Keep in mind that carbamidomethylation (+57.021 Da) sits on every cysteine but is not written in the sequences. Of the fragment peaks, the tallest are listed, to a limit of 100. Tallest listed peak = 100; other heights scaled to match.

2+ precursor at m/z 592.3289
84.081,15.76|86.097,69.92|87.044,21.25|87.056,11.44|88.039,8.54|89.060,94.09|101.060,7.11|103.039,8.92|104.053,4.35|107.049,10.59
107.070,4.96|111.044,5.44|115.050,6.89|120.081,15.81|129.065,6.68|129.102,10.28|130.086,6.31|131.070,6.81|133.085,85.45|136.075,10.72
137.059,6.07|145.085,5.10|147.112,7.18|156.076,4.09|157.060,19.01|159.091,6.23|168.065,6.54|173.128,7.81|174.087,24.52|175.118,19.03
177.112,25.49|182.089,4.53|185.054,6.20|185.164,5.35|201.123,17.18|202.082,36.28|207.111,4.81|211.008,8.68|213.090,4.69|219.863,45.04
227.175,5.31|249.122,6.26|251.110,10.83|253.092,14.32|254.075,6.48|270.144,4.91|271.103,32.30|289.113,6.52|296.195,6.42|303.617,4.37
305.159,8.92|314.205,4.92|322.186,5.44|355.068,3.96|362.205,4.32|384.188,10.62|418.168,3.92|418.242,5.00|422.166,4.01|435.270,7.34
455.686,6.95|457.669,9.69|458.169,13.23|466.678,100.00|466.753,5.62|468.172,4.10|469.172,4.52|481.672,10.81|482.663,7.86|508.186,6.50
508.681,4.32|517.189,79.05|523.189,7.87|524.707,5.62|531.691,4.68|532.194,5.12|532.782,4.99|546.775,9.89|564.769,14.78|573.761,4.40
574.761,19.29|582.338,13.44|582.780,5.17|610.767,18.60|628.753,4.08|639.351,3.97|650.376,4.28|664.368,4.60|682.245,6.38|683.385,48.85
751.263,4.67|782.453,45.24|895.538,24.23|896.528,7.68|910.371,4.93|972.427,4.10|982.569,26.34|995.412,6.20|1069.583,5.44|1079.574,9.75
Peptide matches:
1) NSSLVTFLFR, probability 99%
PTMs: none
Theoretical neutral mass: 1182.6397 Da
Share of listed intensity explained: 31%
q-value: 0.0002
From protein: Golgi protein 2 (PF3D7_1123500, Q8IIC8)
Residues the ladder does not order: N1-S2
Peak identities:
175.118,y1
322.186,y2
435.270,y3
582.338,y4
683.385,y5
782.453,y6
895.538,y7
982.569,y8
202.082,b2
289.113,b3
305.159,y2-NH3
418.242,y3-NH3
185.054,b2-NH3
271.103,b3-H2O
384.188,b4-H2O
87.056,a1
174.087,a2
296.195,internal LVT-H2O
314.205,internal LVT
362.205,internal TFL
86.097,L/I immonium
120.081,F immonium

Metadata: The analysed material came from Plasmodium falciparum 3D7. The sample: genotype: episomal PfRbx1-myc expression; treatment: Myc-Trap immunoprecipitation; extract: anti-Myc immunoprecipitate eluate. Peptides were generated by digestion with trypsin. How were the spectra acquired? On Q Exactive HF, using HCD.